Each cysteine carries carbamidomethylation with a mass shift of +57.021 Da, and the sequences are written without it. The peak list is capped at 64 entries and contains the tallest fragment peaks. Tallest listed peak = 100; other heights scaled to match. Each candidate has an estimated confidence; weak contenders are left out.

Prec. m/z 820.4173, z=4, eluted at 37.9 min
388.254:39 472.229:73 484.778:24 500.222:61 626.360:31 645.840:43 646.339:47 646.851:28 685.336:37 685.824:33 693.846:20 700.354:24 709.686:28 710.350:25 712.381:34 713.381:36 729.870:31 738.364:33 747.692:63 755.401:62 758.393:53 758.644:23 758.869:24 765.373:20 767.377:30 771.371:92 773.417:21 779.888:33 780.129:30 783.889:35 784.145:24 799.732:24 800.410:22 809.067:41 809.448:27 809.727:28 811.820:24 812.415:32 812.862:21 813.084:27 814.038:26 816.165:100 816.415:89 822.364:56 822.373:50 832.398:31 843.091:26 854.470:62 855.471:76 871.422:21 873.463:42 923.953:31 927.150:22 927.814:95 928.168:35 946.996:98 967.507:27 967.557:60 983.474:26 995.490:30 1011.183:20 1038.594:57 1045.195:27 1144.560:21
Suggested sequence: FTNHPFVTAENKFEALAAHDAIVETHGALK [90%]
Calculated monoisotopic mass: 3277.6520 Da
Precursor error: -3.6 ppm
Backbone bonds with an ion: 15 of 29
From protein: Fumarate hydratase class II (fumC, A0ABY0LU02)
Matched peaks: y4 at 388.254, y6 +TH at 626.360, y7 +E at 755.401, y8 +V at 854.470, y9 +I at 967.557, y10 +A at 1038.594, y12++ +HD at 645.840, y15++ +LAA at 773.417, y17++ +EA at 873.463, y18++ +F at 946.996, y20+++ +NK at 712.381, y26+++ at 927.150, y28++++ +NH at 758.393, b4 at 500.222, b12++ at 693.846, b13++ +F at 767.377, b16++ +EAL at 923.953, b20+++ at 747.692, b21+++ +A at 771.371, b22+++ +I at 809.067, b27+++ at 983.474, b12-NH3++ at 685.336, b13-NH3++ at 758.869, a4 at 472.229, precursor-NH3++++ at 816.165, y12++ iso1 at 646.339, y28++++ iso1 at 758.644, precursor-NH3++++ iso1 at 816.415

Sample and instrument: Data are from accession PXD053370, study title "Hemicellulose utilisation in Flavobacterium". Taxon: Flavobacterium sp. F52. Digestion was done with trypsin. The mass spectrometer was Orbitrap Fusion.